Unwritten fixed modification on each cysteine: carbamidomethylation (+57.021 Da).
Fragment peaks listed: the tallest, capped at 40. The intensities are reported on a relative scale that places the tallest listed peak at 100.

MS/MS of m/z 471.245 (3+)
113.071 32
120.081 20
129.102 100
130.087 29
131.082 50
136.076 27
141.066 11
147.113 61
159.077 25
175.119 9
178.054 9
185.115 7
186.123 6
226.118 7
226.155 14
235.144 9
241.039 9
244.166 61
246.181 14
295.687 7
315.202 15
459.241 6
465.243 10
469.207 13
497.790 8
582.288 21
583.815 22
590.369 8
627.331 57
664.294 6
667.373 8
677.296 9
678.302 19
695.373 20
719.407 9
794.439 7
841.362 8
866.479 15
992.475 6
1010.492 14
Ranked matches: {"GTSGDKFEFKAPK": "confident, 99%"}
Share of listed intensity explained: 66%
Backbone bonds with an ion: 9 of 12
Precursor neutral mass: 1410.713 Da
Peak labels: 147.113 y1 | 244.166 y2 | 315.202 y3 | 590.369 y5 | 295.687 y5^2 | 719.407 y6 | 866.479 y7 | 497.790 y8^2 | 583.815 y10^2 | 627.331 y11^2 | 159.077 b2 | 129.102 y1-18 | 130.087 y1-17 | 226.155 y2-18 | 141.066 b2-18 | 131.082 a2 | 465.243 p-18^3 | 120.081 imm(F)

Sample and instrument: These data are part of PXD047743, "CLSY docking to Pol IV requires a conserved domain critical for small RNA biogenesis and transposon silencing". Material from Arabidopsis thaliana was analysed. The protease used was trypsin. Instrument | Q Exactive.